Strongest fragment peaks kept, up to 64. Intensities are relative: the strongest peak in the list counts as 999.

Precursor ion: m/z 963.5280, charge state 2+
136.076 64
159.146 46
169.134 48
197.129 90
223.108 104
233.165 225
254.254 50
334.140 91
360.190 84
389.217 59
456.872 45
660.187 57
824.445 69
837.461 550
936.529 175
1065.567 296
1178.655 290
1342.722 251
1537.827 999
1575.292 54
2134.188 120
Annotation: y13+ = 1537.83, y7+ = 837.46, y9+ = 1065.57, y10+ = 1178.66, a2+ = 233.17, y8+ = 936.53, PV internal = 197.13, PVY internal = 360.19, y14-H2O++ = 824.45, Imm-Y = 136.08, b3+ = 389.22, PV-CO internal = 169.13
Call: FLQPVYLEVPYFAALR
Conf.: 90%
Also possible: none in contention
Elemental formula: C96H140N20O22 | Calculated monoisotopic mass: 1925.0451 Da | Precursor error: -1.9 ppm | Share of listed intensity explained: 78% | Bond coverage: 5 of 15 | Protein's organism: Nematostella vectensis | Measured neutral mass: 1925.041 Da | Residues whose order the peaks leave open: F1-Q3, P4-Y6, P10-R16

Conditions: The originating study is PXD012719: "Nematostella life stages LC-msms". Derived from Nematostella vectensis. Proteolysis: trypsin. The instrument used was Q Exactive. Fragments with a clear isotope pattern were recalculated as singly charged ions.